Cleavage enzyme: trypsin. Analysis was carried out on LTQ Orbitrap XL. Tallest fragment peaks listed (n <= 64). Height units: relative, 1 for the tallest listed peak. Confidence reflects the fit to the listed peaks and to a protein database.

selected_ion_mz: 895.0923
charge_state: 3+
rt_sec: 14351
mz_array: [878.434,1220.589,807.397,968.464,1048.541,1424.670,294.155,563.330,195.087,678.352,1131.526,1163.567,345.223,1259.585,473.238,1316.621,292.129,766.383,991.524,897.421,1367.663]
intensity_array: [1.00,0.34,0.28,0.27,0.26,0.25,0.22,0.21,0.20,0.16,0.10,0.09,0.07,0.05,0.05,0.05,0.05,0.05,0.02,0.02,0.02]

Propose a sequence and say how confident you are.
GHVPFLDMAYQGFGDGIAEDAFAVR, confident, 99%

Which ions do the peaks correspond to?
195.087 b2, 292.129 int YQ, 294.155 b3, 345.223 y3, 473.238 int PFLD, 563.330 y5, 678.352 y6, 766.383 b7, 807.397 y7, 878.434 y8, 897.421 b8, 968.464 b9, 991.524 y9, 1048.541 y10, 1131.526 b10, 1163.567 y11, 1220.589 y12, 1259.585 b11, 1367.663 y13, 1424.670 y14